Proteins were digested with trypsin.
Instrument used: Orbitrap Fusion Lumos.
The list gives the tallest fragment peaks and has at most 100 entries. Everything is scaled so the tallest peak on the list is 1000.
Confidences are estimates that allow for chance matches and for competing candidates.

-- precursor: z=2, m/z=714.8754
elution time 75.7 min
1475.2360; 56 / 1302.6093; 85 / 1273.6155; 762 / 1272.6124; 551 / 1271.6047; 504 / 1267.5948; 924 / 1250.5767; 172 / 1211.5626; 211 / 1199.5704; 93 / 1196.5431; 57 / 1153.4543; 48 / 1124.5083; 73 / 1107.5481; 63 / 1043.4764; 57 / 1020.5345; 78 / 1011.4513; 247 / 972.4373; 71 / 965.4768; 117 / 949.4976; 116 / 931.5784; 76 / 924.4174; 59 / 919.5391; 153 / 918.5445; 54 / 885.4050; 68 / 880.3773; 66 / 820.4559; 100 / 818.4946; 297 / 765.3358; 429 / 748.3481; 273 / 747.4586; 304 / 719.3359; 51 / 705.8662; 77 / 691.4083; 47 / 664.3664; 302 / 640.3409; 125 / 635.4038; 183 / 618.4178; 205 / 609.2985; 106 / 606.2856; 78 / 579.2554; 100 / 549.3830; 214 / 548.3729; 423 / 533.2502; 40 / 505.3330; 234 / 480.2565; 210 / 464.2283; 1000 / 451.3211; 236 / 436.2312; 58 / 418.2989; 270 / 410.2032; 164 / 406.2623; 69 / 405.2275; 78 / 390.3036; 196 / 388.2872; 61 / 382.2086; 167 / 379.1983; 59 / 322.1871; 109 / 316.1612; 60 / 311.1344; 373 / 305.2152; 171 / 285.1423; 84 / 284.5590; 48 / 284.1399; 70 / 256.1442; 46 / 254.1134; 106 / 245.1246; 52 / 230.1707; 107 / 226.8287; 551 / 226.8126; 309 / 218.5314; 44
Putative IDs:
  [+304.2071]-ISWEEAFSR - 0.90
Modifications: a TMTpro tag on the N-terminus | Molecular formula: C59[13C]7H98N14[15N]2O19 | Monoisotopic mass: 1427.7370 Da | Share of listed intensity explained: 15% | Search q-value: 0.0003 | Observed mass: 1427.736 Da | Residues whose order the peaks leave open: F7-R9
Ions assigned:
  245.1246 y2-NH3
  305.2152 cleaved tag
  390.3036 a1
  418.2989 b1
  480.2565 y4
  505.3330 b2
  609.2985 y5
  691.4083 b3
  705.8662 parent-H2O++
  820.4559 b4
  924.4174 y7
  949.4976 b5
  1011.4513 y8
  1020.5345 b6